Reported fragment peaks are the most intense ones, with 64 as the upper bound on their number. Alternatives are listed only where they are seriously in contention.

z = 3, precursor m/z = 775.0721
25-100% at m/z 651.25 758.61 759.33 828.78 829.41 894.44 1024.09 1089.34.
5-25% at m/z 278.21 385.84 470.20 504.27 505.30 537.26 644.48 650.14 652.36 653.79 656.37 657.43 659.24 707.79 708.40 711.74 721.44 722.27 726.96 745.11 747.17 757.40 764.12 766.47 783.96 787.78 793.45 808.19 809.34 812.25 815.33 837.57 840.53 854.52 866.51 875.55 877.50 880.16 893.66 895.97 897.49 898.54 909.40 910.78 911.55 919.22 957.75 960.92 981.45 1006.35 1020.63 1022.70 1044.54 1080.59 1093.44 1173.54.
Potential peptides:
#1 (+229.16)-NQALLQFQELTSAIQMMQ - 0.90
Mods: a TMT 6/10/11-plex tag on the N-terminus
Chemical formula: C98[13C]4H168N25[15N]O31S2
Calculated mass: 2322.1915 Da
Precursor mass error: +1.3 ppm
Explained intensity: 38%
Backbone bonds with an ion: 11 of 17
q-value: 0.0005
Protein: Polypyrimidine tract-binding protein 3 (PAPYR_406, A0ABQ8UZY9)
Residues: 52-69
Measured neutral mass: 2322.194 Da
Fragment matches: 278.21 (y2); 537.26 (y4); 650.14 (y5); 651.25 (b9^2); 656.37 (b4); 707.79 (b10^2); 721.44 (y6); 722.27 (y6 iso1); 758.61 (b11^2); 808.19 (y7); 828.78 (b13-18^2); 837.57 (b13^2); 894.44 (b14^2); 897.49 (b6); 909.40 (y8); 1022.70 (y9); 1044.54 (b7); 1089.34 (b17^2)

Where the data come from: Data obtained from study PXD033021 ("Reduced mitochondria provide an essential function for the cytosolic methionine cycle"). In terms of species, the sample is from Paratrimastix pyriformis. Recorded for this sample: material: cells; tmt channels: differential centrifugation subcellular fractions (LOPIT). The protein sample was treated with trypsin for digestion. These are CID spectra acquired on Orbitrap Fusion. Fragment masses are of low resolution, good to about 0.5 m/z.